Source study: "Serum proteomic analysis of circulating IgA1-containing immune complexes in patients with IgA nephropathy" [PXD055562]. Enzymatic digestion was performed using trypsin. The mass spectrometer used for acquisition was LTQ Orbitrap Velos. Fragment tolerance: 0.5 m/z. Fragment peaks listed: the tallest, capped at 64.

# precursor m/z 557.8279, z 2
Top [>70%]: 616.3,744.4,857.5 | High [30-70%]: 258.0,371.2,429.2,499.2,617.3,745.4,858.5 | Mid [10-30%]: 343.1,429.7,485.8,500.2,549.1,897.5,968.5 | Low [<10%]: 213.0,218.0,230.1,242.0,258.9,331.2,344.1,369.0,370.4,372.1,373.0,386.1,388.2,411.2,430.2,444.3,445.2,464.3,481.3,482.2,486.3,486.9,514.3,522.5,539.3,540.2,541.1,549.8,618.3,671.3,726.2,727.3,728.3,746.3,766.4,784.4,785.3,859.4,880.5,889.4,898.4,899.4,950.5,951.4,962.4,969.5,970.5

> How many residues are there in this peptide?
11 residues long.

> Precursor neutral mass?
Mass (neutral) 1113.641 Da, computed as (m/z − 1.00728) × 2.

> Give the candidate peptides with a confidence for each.
SGIIQGDLIAK
P(correct): 99%
Next best: -

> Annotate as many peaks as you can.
{"218.0": "y2", "331.2": "y3", "444.3": "y4", "616.3": "y6", "744.4": "y7", "857.5": "y8", "429.2": "y8++", "485.8": "y9++", "258.0": "b3", "371.2": "b4", "499.2": "b5", "671.3": "b7", "784.4": "b8", "897.5": "b9", "968.5": "b10", "727.3": "y7-NH3", "481.3": "b5-H2O", "482.2": "b5-NH3", "539.3": "b6-NH3", "766.4": "b8-H2O", "880.5": "b9-NH3", "950.5": "b10-H2O", "951.4": "b10-NH3", "343.1": "a4", "549.1": "precursor-H2O++", "372.1": "b4 iso1", "500.2": "b5 iso1", "617.3": "y6 iso1", "745.4": "y7 iso1", "785.3": "b8 iso1", "858.5": "y8 iso1", "898.4": "b9 iso1", "969.5": "b10 iso1"}

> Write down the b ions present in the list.
b3, b4, b5, b7, b8, b9 and b10.

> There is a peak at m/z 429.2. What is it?
Ion y8++ is the peak at m/z 429.2: the last 8 residues (IQGDLIAK), charge 2+.

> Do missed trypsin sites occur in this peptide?
No, none.

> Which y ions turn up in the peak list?
y2, y3, y4, y6, y7, y8 and y9.